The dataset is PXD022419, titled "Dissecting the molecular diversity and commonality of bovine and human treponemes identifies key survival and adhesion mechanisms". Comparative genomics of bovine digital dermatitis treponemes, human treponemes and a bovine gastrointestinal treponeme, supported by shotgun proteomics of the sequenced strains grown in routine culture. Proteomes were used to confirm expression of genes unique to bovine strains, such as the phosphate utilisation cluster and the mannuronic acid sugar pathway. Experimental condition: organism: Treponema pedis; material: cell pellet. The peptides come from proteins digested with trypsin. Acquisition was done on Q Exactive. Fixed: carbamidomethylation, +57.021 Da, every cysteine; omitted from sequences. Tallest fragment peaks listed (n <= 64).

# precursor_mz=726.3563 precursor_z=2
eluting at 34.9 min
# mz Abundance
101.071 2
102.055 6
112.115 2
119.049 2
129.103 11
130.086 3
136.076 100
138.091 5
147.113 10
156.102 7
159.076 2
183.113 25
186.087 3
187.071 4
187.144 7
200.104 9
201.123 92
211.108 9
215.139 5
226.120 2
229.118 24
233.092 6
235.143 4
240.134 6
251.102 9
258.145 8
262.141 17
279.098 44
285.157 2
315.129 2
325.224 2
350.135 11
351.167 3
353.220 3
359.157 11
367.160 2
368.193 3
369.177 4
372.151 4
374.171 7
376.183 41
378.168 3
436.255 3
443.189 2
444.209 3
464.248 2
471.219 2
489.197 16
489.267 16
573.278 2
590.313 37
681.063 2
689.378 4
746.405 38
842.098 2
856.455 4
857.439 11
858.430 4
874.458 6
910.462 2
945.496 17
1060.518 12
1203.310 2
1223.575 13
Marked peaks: 147.113 [y1 +K], 262.141 [y2 +D], 376.183 [y3 +N], 489.267 [y4 +I], 590.313 [y5 +T], 689.378 [y6 +V], 746.405 [y7 +G], 874.458 [y8 +Q], 945.496 [y9 +A], 1060.518 [y10 +D], 1223.575 [y11 +Y], 229.118 [b2 +EV], 129.103 [y1-H2O], 130.086 [y1-NH3], 359.157 [y3-NH3], 573.278 [y5-NH3], 856.455 [y8-H2O], 857.439 [y8-NH3], 464.248 [y9-H2O^2], 211.108 [b2-H2O], 374.171 [b3-H2O], 489.197 [b4-H2O], 102.055 [a1], 201.123 [a2], 159.076 [internal-DA-CO], 186.087 [internal-QG], 187.071 [internal-DA], 187.144 [internal-TI-CO], 200.104 [internal-AQ], 215.139 [internal-TI], 240.134 [internal-GVT-H2O], 251.102 [internal-YD-CO], 258.145 [internal-GVT], 279.098 [internal-YD], 285.157 [internal-QGV], 315.129 [internal-DAQ], 350.135 [internal-YDA], 372.151 [internal-DAQG], 378.168 [internal-VYD], 444.209 [internal-TIND], 101.071 [immonium Q], 136.076 [immonium Y]
First choice: EVYDAQGVTINDK
ID confidence: 0.99
Modified residues: none | Molecular formula: C62H98N16O24 | Precursor mass error: +2.8 ppm | Share of listed intensity explained: 88% | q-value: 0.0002 | Measured neutral mass: 1450.698 Da